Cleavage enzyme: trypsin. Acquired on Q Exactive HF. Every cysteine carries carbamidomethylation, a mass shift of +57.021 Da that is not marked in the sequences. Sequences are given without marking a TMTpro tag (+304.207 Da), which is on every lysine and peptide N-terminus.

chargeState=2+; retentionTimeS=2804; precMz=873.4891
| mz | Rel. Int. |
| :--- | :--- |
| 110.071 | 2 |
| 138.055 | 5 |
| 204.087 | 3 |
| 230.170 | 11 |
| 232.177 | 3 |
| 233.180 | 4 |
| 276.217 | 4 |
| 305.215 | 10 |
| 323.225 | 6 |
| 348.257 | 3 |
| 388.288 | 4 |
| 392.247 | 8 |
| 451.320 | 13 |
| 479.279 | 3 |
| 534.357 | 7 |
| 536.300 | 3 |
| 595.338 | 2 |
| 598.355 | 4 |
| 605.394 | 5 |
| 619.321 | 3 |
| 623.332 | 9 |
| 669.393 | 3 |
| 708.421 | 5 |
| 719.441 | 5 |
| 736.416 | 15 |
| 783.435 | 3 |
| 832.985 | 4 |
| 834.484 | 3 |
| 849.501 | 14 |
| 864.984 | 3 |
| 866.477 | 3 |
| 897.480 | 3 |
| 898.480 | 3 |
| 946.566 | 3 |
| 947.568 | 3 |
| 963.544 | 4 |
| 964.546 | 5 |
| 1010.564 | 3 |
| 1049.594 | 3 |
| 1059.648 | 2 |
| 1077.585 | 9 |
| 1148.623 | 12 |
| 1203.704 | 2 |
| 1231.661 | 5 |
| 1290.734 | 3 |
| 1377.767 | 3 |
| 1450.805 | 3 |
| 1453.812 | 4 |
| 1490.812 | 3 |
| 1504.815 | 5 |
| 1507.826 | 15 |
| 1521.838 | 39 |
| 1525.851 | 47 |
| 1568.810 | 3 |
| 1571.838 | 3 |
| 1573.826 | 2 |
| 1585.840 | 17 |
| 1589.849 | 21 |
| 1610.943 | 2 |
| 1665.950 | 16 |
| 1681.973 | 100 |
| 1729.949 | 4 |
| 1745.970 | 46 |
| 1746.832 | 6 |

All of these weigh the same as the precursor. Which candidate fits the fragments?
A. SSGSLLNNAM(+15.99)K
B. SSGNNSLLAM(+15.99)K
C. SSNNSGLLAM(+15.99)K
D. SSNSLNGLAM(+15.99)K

A, that is, SSGSLLNNAM(+15.99)K.

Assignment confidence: 99%
Assignments: {"whole tag": 305.215, "b1": 392.247, "y1": 451.320, "b2": 479.279, "y2-CH4SO": 534.357, "b3": 536.300, "a4": 595.338, "y2": 598.355, "y3-CH4SO": 605.394, "b4": 623.332, "y3": 669.393, "a5": 708.421, "y4-CH4SO": 719.441, "b5": 736.416, "y4": 783.435, "b6": 849.501, "p-NH3++": 864.984, "y5": 897.480, "y5 iso1": 898.480, "y6-CH4SO": 946.566, "y6-CH4SO iso1": 947.568, "b7": 963.544, "b7 iso1": 964.546, "y6": 1010.564, "a8": 1049.594, "y7-CH4SO": 1059.648, "b8": 1077.585, "b9": 1148.623, "y9-CH4SO": 1203.704, "b10-CH4SO": 1231.661, "y10-CH4SO": 1290.734, "p": 1745.970}